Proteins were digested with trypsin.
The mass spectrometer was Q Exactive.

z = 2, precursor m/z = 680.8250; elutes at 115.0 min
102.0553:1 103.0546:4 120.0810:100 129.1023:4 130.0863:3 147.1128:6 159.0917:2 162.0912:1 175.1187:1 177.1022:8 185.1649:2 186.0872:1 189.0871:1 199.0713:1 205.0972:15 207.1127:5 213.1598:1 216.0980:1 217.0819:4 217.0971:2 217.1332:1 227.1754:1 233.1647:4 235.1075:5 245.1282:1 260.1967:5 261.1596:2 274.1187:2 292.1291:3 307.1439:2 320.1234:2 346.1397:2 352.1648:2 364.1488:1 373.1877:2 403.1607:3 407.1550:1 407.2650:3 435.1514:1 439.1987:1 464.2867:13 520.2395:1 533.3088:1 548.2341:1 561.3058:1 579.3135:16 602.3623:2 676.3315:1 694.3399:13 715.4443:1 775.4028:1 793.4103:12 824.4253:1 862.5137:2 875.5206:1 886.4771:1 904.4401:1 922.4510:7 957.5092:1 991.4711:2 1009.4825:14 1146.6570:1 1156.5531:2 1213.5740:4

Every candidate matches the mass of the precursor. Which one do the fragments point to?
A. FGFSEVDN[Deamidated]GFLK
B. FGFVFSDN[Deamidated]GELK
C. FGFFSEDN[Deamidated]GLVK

Selected: A, FGFSEVDN[Deamidated]GFLK. Matches among the b and y ions: 14 for A, 7 for B and 6 for C.

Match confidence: 99%
Peak annotations:
m/z 147.1128: y1
m/z 260.1967: y2
m/z 407.2650: y3
m/z 464.2867: y4
m/z 579.3135: y5
m/z 694.3399: y6
m/z 793.4103: y7
m/z 922.4510: y8
m/z 1009.4825: y9
m/z 1156.5531: y10
m/z 1213.5740: y11
m/z 205.0972: b2
m/z 352.1648: b3
m/z 439.1987: b4
m/z 129.1023: y1-18
m/z 130.0863: y1-17
m/z 676.3315: y6-18
m/z 775.4028: y7-18
m/z 904.4401: y8-18
m/z 991.4711: y9-18
m/z 177.1022: a2
m/z 189.0871: int SE-28
m/z 199.0713: int SE-18
m/z 207.1127: int FS-28
m/z 217.0819: int SE
m/z 217.0971: int FS-18
m/z 233.1647: int FL-28
m/z 235.1075: int FS
m/z 261.1596: int FL
m/z 274.1187: int GFS-18
m/z 292.1291: int GFS
m/z 320.1234: int N[Deamidated]GF
m/z 346.1397: int FSE-18
m/z 364.1488: int FSE
m/z 435.1514: int DN[Deamidated]GF
m/z 102.0553: imm. E
m/z 120.0810: imm. F